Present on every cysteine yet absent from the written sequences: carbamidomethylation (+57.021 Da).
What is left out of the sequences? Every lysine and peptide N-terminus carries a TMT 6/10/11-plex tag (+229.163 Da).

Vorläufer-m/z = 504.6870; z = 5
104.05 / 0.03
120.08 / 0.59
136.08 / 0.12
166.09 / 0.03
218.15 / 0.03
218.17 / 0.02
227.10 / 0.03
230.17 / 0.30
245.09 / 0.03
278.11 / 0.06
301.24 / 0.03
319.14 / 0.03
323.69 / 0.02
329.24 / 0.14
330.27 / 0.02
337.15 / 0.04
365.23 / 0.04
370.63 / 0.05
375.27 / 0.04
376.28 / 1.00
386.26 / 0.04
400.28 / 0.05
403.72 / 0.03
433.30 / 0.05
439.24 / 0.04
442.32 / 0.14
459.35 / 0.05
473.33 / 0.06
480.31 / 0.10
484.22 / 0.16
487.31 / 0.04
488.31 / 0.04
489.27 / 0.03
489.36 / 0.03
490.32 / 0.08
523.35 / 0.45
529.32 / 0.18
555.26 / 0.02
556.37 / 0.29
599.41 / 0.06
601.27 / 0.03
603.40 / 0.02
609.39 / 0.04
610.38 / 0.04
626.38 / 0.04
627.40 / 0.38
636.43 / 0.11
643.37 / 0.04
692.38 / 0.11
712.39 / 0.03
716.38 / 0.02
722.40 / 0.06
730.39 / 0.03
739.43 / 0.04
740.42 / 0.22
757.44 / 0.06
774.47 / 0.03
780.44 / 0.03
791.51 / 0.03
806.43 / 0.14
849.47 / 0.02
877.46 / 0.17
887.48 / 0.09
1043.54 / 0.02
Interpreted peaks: y1 +K = 376.28; y2 +N = 490.32; y3 +L = 603.40; b2 +MQ = 489.27; b4²⁺ +LK = 480.31; b9²⁺ = 780.44; internal-QLK = 599.41; internal-PM(+15.99)EIN = 601.27; immonium M = 104.05; cleaved tag = 230.17
Candidate sequences:
1. MQLKPM(+15.99)EINPEMLNK (low)
2. MQLKPMEINPEM(+15.99)LNK (very low)
3. M(+15.99)QLKPMEINPEMLNK (very low)
The fragments leave the site open.
Protein: Ubiquitin carboxyl-terminal hydrolase isozyme L1 (Uchl1, Q00981) | Residues: 1-15

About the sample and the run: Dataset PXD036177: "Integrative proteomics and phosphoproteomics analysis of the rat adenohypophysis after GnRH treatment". Biological source: Rattus norvegicus. Recorded for this sample: material: adenohypophysis; multiplexed conditions: negative control and GnRH (gonadorelin) treated. Proteolysis: trypsin. Instrument and fragmentation method: Q Exactive HF, HCD.